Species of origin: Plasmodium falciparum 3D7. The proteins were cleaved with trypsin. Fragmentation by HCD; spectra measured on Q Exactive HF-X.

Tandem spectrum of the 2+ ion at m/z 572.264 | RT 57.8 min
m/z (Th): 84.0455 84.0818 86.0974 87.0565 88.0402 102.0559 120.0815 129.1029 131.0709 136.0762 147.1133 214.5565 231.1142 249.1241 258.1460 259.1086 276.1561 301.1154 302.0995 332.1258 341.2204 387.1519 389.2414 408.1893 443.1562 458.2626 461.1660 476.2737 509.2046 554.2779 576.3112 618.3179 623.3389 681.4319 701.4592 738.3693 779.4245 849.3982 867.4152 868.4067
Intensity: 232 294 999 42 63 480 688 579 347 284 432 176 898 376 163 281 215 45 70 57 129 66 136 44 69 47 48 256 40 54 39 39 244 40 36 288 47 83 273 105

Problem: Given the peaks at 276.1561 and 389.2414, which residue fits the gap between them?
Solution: Gap: 113.0853 | Match: leucine or isoleucine (L/I) | Residue mass: 113.0841

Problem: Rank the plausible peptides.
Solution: EFEDFSLEK
ID confidence: very high, 99%
Could also be: -

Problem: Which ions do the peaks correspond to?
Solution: y1 = 147.11 | y2 = 276.16 | y3 = 389.24 | y4 = 476.27 | y5 = 623.34 | y6 = 738.37 | y7 = 867.42 | y1-18 = 129.10 | y2-18 = 258.15 | y4-18 = 458.26 | y7-18 = 849.40 | b2-18 = 259.11 | a1 = 102.06 | a2 = 249.12 | immonium E-18 = 84.05 | immonium K-17 = 84.08 | immonium L/I = 86.10 | immonium D = 88.04 | immonium F = 120.08

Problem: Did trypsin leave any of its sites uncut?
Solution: It has none.

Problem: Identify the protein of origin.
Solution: P-type Ca(2+) transporter (PF3D7_0106300, Q76NN8), residues 866 to 874.

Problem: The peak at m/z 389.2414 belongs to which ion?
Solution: The peak at m/z 389.2414 belongs to y3, i.e. the last 3 residues (LEK), charge 1+.